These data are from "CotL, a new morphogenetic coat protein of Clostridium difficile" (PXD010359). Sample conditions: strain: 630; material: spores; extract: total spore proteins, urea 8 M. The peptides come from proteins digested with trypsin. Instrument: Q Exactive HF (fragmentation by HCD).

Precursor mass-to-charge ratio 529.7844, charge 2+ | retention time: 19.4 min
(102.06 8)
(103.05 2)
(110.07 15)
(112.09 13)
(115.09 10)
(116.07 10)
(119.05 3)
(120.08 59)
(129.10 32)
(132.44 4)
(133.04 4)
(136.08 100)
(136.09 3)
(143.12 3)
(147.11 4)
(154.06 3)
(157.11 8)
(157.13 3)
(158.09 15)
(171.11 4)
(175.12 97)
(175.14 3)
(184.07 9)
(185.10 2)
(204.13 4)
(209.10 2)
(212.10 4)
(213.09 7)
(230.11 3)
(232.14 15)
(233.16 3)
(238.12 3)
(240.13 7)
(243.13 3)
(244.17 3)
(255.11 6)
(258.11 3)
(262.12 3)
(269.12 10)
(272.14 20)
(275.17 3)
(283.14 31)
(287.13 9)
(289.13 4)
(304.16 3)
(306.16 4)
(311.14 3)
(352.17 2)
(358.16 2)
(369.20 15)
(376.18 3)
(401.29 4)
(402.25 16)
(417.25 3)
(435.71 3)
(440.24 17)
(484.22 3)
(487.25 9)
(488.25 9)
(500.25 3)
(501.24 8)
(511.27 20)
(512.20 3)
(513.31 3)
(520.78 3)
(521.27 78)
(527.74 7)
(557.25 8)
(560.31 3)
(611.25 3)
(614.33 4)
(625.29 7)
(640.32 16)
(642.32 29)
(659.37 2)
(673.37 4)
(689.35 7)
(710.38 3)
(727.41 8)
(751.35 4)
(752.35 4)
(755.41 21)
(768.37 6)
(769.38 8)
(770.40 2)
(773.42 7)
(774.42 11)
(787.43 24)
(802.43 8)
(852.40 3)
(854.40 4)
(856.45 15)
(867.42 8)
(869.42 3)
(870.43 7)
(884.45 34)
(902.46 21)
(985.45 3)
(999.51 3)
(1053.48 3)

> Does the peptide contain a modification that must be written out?
Nope.

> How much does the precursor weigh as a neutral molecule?
1057.554 Da, from (m/z − 1.00728) × 2.

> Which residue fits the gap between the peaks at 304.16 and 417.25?
Subtraction gives 113.09, which matches the residue mass of leucine or isoleucine (L/I) (113.08).

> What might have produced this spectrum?
1. RDQEIIER (99%)

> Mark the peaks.
immonium E 102.06
immonium R-NH3 112.09
y1-H2O 157.11
y1-NH3 158.09
y1 175.12
b2-NH3 255.11
b2 272.14
y2-NH3 287.13
y2 304.16
b6-H2O(2+) 369.20
y3 417.25
precursor-H2O(2+) 520.78
precursor-NH3(2+) 521.27
a5 614.33
b5-NH3 625.29
b5 642.32
y5 659.37
a6 727.41
b6 755.41
y6-NH3 770.40
y6 787.43
b7-NH3 867.42
b7 884.45
y7 902.46

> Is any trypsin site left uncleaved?
It contains 1, located after R1.

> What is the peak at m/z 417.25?
Ion: y3. m/z: 417.25. Corresponds to the last 3 residues (IER), charge 1+.